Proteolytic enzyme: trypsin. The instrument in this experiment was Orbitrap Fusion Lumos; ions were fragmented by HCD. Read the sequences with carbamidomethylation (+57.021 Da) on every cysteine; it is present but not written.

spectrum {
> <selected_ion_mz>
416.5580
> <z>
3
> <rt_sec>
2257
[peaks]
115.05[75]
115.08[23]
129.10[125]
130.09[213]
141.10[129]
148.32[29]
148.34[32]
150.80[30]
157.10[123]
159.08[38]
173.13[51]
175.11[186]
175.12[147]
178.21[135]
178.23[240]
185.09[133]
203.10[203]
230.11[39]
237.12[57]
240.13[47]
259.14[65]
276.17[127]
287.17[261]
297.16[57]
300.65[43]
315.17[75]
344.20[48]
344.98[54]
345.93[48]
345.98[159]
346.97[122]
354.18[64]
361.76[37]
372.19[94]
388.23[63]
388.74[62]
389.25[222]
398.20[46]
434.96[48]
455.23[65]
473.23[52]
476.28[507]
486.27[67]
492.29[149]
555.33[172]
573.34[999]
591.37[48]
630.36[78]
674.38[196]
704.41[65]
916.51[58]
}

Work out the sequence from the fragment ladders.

Charge 3+ and m/z 416.5580 put the neutral mass of the precursor at 1246.652 Da.

The y ions, taken from the C-terminus, build up from water plus a proton (19.018):
y1 175.12: +156.10 = R
y2 276.17: +101.05 = T
y3 389.25: +113.08 = L/I
y4 476.28: +87.03 = S
y5 573.34: +97.06 = P
y6 674.38: +101.04 = T
y? 916.51: +242.13 = a gap that could be E + L/I, or K + N
Between the last y ion and the whole peptide (MH+): 331.15 = a gap (residues unknown)

Together the steps give (331.15 Da)(242.13 Da)TPSLTR, with each open stretch written as its mass. Mass does not tell L from I, so L stands for either.

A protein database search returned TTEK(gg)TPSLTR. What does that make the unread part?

TTE accounts for the 331.15 gap (calc. 331.138).
K(gg) accounts for the 242.13 gap (calc. 242.138).
Whole peptide: calculated 1246.652 Da, measured 1246.652.

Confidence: 99%
What each peak is: y5 (573.34); y4 (476.28); y5(2+) (287.17); y3 (389.25); b2 (203.10); y6 (674.38); a2 (175.11); y5-H2O (555.33); y1 (175.12); b2-H2O (185.09); y2 (276.17); y2-NH3 (259.14); internal-TEK(gg)-H2O (455.23); y7 (916.51); internal-TEK(gg) (473.23); internal-K(gg)T (344.20)